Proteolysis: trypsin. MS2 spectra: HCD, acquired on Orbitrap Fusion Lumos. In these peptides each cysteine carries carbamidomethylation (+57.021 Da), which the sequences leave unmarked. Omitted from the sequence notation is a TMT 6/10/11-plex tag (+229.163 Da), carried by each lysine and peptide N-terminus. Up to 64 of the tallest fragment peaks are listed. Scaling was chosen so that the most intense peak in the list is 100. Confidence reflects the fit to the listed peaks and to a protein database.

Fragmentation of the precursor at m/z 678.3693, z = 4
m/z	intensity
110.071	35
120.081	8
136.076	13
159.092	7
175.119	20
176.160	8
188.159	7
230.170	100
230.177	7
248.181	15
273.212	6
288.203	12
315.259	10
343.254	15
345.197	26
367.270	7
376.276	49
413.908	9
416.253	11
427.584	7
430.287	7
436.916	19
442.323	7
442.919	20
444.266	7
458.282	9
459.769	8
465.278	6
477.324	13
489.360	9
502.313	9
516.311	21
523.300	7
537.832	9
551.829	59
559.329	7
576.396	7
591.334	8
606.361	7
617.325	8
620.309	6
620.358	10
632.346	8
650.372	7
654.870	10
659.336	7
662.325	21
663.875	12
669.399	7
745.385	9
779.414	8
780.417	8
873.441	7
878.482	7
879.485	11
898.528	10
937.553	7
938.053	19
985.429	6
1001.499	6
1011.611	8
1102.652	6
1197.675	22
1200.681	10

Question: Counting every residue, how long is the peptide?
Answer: 20 residues in total.

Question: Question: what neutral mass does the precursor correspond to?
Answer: 2709.448 Da, from (m/z − 1.00728) × 4.

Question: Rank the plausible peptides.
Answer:
* EKDSLAHSLQAAQQQAEELR | 99%

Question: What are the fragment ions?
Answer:
230.17  whole tag
551.83  b6++
110.07  imm(H)
516.31  b5++
442.92  b8+++
175.12  y1
663.88  b8++
288.20  y2
416.25  b3++
654.87  b8-H2O++
620.36  b7++
413.91  b7+++
745.39  y6
617.33  y5
459.77  b4++
873.44  y7
523.30  b10+++
1001.50  y8
1102.65  b6
Probable second peptide in the scan: DLSSFVTK, 2+, precursor 677.90. Ions: y1 376.28, b2 458.28, y2 477.32, y3 576.40, b4 632.35, b5 779.41, b6 878.48